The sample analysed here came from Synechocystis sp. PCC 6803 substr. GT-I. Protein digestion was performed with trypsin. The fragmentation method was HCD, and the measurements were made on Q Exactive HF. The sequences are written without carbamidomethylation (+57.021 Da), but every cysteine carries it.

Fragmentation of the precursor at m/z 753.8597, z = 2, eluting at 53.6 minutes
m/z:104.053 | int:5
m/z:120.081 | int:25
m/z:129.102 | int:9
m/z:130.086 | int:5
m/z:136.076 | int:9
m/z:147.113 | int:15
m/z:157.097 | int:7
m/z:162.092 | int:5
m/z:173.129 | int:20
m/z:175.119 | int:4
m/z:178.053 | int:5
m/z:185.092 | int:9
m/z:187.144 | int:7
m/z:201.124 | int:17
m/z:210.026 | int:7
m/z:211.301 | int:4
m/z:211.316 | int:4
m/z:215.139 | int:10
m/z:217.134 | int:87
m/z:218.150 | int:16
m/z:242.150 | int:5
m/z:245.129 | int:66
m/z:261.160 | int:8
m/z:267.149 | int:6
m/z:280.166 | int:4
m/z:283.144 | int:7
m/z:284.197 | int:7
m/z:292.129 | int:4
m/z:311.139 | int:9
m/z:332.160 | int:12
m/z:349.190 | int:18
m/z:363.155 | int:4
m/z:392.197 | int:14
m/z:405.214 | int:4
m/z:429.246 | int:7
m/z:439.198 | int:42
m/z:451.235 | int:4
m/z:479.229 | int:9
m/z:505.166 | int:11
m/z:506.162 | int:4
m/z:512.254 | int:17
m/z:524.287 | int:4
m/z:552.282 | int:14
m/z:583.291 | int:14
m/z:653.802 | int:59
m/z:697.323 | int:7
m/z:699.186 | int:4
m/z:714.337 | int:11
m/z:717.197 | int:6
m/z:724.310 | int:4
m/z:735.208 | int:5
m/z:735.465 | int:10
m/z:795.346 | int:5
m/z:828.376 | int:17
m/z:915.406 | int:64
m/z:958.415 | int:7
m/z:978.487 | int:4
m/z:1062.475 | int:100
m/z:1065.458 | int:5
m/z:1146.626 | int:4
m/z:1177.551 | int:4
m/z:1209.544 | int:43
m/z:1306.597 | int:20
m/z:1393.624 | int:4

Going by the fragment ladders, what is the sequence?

Precursor neutral mass is 1505.705 Da (m/z 753.8597, charge state 2+).

Stepping through the y ions from the C-terminus, beginning from water plus a proton (19.018):
y1 147.113: +128.095 = K
y2 218.150: +71.037 = A
y3 349.190: +131.040 = M
y4 512.254: +163.064 = Y
y5 583.291: +71.037 = A
y6 714.337: +131.046 = M
y7 828.376: +114.039 = N
y8 915.406: +87.030 = S
y9 1062.475: +147.069 = F
y10 1209.544: +147.069 = F
y11 1306.597: +97.053 = P
y12 1393.624: +87.027 = S
From the final y ion to the whole peptide (MH+): 113.09 = L/I

Peptide matched to the spectrum: ISPFFSNMAYMAK, computed mass 1505.705 Da. These steps cannot tell L from I.

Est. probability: 99%
Annotated peaks:
m/z 104.05: Imm-M
m/z 120.08: Imm-F
m/z 129.10: y1-H2O
m/z 130.09: y1-NH3
m/z 136.08: Imm-Y
m/z 147.11: y1
m/z 157.10: int SP-CO
m/z 173.13: a2
m/z 185.09: int SP
m/z 201.12: b2
m/z 217.13: int PF-CO
m/z 218.15: y2
m/z 245.13: int PF
m/z 280.17: b3-H2O
m/z 332.16: y3-NH3
m/z 349.19: y3
m/z 392.20: int PFF
m/z 479.23: int SPFF
m/z 512.25: y4
m/z 583.29: y5
m/z 653.80: y11²⁺
m/z 697.32: y12²⁺
m/z 714.34: y6
m/z 724.31: int PFFSNM
m/z 828.38: y7
m/z 915.41: y8
m/z 1062.48: y9
m/z 1209.54: y10
m/z 1306.60: y11
m/z 1393.62: y12